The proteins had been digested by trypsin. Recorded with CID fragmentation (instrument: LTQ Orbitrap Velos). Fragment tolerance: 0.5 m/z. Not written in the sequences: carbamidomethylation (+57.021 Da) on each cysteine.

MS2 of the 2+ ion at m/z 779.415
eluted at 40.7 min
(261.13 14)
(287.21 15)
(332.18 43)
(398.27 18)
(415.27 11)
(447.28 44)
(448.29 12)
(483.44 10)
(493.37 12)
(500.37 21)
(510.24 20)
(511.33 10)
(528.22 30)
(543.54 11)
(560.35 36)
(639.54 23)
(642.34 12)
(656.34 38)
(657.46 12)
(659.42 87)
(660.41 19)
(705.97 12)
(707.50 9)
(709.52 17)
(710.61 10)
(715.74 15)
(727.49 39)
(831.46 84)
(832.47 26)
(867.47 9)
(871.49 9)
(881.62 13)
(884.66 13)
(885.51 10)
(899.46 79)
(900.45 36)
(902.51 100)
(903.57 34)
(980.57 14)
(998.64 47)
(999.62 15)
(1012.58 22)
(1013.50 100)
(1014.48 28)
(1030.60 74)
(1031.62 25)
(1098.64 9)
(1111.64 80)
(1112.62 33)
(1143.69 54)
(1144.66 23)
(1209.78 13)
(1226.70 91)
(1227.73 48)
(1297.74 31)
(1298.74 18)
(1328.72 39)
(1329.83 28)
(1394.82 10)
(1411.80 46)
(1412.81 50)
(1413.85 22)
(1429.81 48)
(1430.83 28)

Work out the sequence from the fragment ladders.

Neutral precursor mass: 1556.815 Da, from m/z 779.415 at charge 2+.

Starting from water plus a proton (19.018), the y series reads from the C-terminus:
y2 261.13: +242.11 = a gap, perhaps E + L/I, or K/Q + N
y3 332.18: +71.05 = A
y4 447.28: +115.10 = D
y5 560.35: +113.07 = L/I
y6 659.42: +99.07 = V
y8 831.46: +172.04 = a gap, perhaps A + T, or D + G
y9 902.51: +71.05 = A
y10 1030.60: +128.09 = K/Q
y11 1143.69: +113.09 = L/I
y13 1328.72: +185.03 = a gap, perhaps A + N, or G + K/Q
y14 1429.81: +101.09 = T
End of the y ladder to MH+: 128.01 = K/Q

Series: b; read from: N-terminus; start: a proton (1.007):
b? 287.21: +286.20 = an unassigned stretch
b? 415.27: +128.06 = K/Q
b? 528.22: +112.95 = L/I
b? 656.34: +128.12 = K/Q
b? 727.49: +71.15 = A
b? 899.46: +171.97 = a gap, perhaps A + T, or D + G
b? 998.64: +99.18 = V
b? 1111.64: +113.00 = L/I
b? 1226.70: +115.06 = D
b? 1297.74: +71.04 = A
b? 1411.80: +114.06 = N
Remaining mass between the last b ion and MH+ - H2O: 128.01 = K/Q

Between the cleavages of b 287.21 and y 1328.72, by the precursor mass: 57.10 = G

That gives (K/Q)TG(K/Q)L(K/Q)A[171.97 Da]VLDAN(K/Q); these steps do not settle the rest. Any L could be I.

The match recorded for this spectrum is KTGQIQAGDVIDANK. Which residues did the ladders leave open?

GD weighs 172.048, for the gap of 171.97.
The peptide's calculated mass is 1556.816 Da.

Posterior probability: 99%
Annotated peaks:
ion	m/z
y2	261.13
b3	287.21
y3	332.18
b4-NH3	398.27
b4	415.27
y4	447.28
y4 isotope	448.29
a5	500.37
b5	528.22
y5	560.35
b6-NH3	639.54
y6-NH3	642.34
b6	656.34
b6 isotope	657.46
y6	659.42
y6 isotope	660.41
b7-H2O	709.52
b7-H2O isotope	710.61
b7	727.49
y8	831.46
y8 isotope	832.47
a9	871.49
b9	899.46
b9 isotope	900.45
y9	902.51
y9 isotope	903.57
b10-H2O	980.57
b10	998.64
b10 isotope	999.62
y10-H2O	1012.58
y10	1030.60
y10 isotope	1031.62
b11	1111.64
b11 isotope	1112.62
y11	1143.69
y11 isotope	1144.66
b12	1226.70
b12 isotope	1227.73
b13	1297.74
b13 isotope	1298.74
y13	1328.72
y13 isotope	1329.83
b14-NH3	1394.82
b14	1411.80
y14	1429.81
y14 isotope	1430.83